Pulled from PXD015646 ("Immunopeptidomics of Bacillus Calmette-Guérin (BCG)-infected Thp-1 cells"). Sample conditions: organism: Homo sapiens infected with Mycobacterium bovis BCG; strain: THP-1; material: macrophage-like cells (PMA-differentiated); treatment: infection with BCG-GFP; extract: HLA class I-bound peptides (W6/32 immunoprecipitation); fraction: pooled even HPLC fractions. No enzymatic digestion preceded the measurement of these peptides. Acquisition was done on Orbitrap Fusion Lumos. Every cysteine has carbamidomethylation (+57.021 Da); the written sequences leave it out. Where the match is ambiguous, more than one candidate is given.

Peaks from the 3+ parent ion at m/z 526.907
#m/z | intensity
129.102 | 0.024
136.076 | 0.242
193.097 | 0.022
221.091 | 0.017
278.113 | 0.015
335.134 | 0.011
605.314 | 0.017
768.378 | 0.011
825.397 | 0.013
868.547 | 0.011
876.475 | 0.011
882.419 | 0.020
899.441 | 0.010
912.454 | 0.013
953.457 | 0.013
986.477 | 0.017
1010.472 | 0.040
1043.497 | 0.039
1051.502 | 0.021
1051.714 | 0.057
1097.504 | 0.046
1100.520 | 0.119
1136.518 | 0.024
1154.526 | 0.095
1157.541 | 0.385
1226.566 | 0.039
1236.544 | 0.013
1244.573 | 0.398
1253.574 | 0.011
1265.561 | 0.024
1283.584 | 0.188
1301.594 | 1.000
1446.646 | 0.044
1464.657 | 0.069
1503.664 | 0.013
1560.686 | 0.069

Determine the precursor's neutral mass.
Applying (m/z − 1.00728) × 3 yields 1577.699 Da.

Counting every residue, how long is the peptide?
Residues: 17.

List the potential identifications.
- GGYGSGGGSGGYGSRRF (high, 99%)

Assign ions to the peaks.
immonium Y = 136.076, int(GY-CO) = 193.097, int(GY) = 221.091, b3 = 278.113, b4 = 335.134, y5-NH3 = 605.314, y6-NH3 = 768.378, y7-NH3 = 825.397, y8-NH3 = 882.419, y8 = 899.441, y9 = 986.477, y10 = 1043.497, y11 = 1100.520, y12 = 1157.541, y13-H2O = 1226.566, y13 = 1244.573, y14-H2O = 1283.584, y14 = 1301.594, y15-H2O = 1446.646, y15 = 1464.657, y16-H2O = 1503.664